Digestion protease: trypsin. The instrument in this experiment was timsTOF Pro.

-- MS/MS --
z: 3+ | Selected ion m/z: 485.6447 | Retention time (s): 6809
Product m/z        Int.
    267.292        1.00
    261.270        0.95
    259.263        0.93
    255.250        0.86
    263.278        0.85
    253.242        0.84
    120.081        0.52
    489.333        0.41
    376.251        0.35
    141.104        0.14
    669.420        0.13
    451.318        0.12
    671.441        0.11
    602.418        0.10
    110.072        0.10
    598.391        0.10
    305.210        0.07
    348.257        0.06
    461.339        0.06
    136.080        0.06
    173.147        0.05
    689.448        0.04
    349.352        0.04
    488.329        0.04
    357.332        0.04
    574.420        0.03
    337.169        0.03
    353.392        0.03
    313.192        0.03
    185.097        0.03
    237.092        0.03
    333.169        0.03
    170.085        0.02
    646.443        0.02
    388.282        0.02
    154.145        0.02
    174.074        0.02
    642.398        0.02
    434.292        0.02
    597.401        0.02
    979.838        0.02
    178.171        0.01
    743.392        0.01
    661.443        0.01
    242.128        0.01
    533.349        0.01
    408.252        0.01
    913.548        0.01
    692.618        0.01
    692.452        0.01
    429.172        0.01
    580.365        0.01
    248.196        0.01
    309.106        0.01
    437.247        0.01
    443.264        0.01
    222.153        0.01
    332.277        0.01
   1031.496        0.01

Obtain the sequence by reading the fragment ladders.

With m/z 485.6447 and charge 3+, the precursor has a neutral mass of 1453.912 Da.

y series, read from the C-terminus, beginning at water plus a proton (19.018):
y1 451.318: +432.300 = K(+304.21)
y2 598.391: +147.073 = F
y3 669.420: +71.029 = A
Step from the last y ion to MH+: 785.50 = a stretch of undetermined residues

For the b series, read from the N-terminus and start from a proton (1.007):
b1 376.251: +375.244 = A with the terminal +304.21
b2 489.333: +113.082 = L/I
b3 602.418: +113.085 = L/I
b4 689.448: +87.030 = S

b 689.448 plus y 669.420 differs from the neutral mass plus two protons by 97.06 = P

Peptide: (tmtpro)-AILSPAFK(tmtpro) | calculated mass: 1453.915 Da. Telling L from I takes more than these masses.

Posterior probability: 99%
What each peak is:
Imm-F: 120.081
b2: 489.333
b1: 376.251
y3: 669.420
y1: 451.318
b4-18: 671.441
b3: 602.418
y2: 598.391
a1: 348.257
a2: 461.339
b4: 689.448
a3: 574.420
y1-17: 434.292